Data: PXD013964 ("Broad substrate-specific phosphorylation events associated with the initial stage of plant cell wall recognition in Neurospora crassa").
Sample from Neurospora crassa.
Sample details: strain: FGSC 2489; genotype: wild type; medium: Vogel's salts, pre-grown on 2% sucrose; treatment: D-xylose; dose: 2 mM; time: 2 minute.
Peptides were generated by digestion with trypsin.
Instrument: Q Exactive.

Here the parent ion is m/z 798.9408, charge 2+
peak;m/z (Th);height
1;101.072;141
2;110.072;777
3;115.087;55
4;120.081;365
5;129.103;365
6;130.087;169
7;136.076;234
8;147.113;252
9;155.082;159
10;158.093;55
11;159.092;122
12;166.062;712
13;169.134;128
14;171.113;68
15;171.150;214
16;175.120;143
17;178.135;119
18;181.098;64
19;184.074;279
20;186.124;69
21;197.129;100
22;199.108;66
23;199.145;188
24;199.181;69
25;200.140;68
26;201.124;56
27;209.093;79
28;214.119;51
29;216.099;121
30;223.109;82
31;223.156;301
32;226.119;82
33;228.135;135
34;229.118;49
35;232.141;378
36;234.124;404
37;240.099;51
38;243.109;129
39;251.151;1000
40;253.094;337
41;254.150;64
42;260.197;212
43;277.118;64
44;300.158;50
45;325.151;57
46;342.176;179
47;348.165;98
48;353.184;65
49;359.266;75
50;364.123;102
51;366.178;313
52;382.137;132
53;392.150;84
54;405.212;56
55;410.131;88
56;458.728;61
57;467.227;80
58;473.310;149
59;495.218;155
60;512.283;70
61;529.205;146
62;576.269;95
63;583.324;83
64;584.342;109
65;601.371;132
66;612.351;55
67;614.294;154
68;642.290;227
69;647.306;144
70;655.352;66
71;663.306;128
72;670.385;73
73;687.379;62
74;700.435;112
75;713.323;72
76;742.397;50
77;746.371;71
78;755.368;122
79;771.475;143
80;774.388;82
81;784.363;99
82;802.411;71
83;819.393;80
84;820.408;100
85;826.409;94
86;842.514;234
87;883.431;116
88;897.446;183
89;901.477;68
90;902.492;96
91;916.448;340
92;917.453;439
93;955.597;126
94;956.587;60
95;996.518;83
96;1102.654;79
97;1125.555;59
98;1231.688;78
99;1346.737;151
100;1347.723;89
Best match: IHDEFIAAVQNVLK
Certainty: firm, 99%
Modifications: none; Calculated monoisotopic mass: 1595.8671 Da; Intensity explained: 46%; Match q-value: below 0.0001; Organism: Neurospora crassa; Precursor neutral mass: 1595.867 Da; Order not shown by the fragments: none
Annotation:
| m/z | ion |
|---|---|
| 101.072 | Imm-Q |
| 110.072 | Imm-H |
| 120.081 | Imm-F |
| 129.103 | y_1-H2O |
| 130.087 | y_1-NH3 |
| 147.113 | y_1 |
| 223.156 | a_2 |
| 251.151 | b_2 |
| 260.197 | y_2 |
| 342.176 | internal VQN |
| 348.165 | b_3-H2O |
| 359.266 | y_3 |
| 364.123 | internal HDE-H2O |
| 366.178 | b_3 |
| 382.137 | internal HDE |
| 467.227 | a_4 |
| 473.310 | y_4 |
| 495.218 | b_4 |
| 529.205 | internal HDEF |
| 584.342 | y_5-NH3 |
| 601.371 | y_5 |
| 614.294 | a_5 |
| 642.290 | b_5 |
| 700.435 | y_6 |
| 742.397 | y_13(2+) |
| 755.368 | b_6 |
| 771.475 | y_7 |
| 826.409 | b_7 |
| 842.514 | y_8 |
| 897.446 | b_8 |
| 955.597 | y_9 |
| 996.518 | b_9 |
| 1102.654 | y_10 |
| 1346.737 | y_12 |